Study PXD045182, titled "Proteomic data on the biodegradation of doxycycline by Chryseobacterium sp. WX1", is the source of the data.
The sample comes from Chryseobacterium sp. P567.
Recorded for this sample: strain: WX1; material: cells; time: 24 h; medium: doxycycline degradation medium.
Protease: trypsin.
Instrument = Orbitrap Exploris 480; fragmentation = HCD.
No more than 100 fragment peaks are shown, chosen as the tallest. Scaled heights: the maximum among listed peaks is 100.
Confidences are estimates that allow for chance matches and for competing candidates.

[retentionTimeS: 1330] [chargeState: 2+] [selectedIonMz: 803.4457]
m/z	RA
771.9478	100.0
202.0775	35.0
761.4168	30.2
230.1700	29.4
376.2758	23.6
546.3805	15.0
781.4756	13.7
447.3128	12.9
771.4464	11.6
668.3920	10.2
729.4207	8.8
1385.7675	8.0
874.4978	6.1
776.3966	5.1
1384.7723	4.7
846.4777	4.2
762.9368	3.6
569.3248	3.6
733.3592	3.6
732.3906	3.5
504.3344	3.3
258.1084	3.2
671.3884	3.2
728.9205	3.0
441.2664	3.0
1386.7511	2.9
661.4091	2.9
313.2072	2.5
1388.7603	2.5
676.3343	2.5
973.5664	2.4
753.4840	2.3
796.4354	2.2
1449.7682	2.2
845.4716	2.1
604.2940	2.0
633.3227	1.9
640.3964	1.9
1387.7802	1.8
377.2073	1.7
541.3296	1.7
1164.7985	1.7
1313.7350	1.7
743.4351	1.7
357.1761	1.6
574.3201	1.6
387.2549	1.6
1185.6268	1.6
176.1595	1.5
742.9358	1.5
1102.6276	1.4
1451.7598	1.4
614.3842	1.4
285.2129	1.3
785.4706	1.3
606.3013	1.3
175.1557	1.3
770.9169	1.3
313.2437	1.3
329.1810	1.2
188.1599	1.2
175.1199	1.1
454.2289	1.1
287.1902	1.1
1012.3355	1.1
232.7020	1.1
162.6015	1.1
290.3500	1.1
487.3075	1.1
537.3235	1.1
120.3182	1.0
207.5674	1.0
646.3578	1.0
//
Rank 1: [TMT6plex]-M[Oxidation]QQVIPC[Carbamidomethyl]QK[TMT6plex] (high)
Formula: C63[13C]8H122N16[15N]2O19S2 | Mass error: -1.0 ppm | Matched intensity: 35% | Backbone bonds with an ion: 6 of 8 | Source protein: Periplasmic heavy metal sensor (EU348_19230, A0A411DS53) | Measured neutral mass: 1604.877 Da
Annotation: y1 376.2758; y2 504.3344; y4 761.4168; y5 874.4978; y6 973.5664; b1 377.2073; b3 633.3227; b4 732.3906; b5 845.4716; y2-NH3 487.3075; y3-H2O 646.3578; b2-CH4SO 441.2664; b3-CH4SO 569.3248; b4-CH4SO 668.3920; b5-CH4SO 781.4756; precursor-CH4SO++ 771.4464; whole tag 230.1700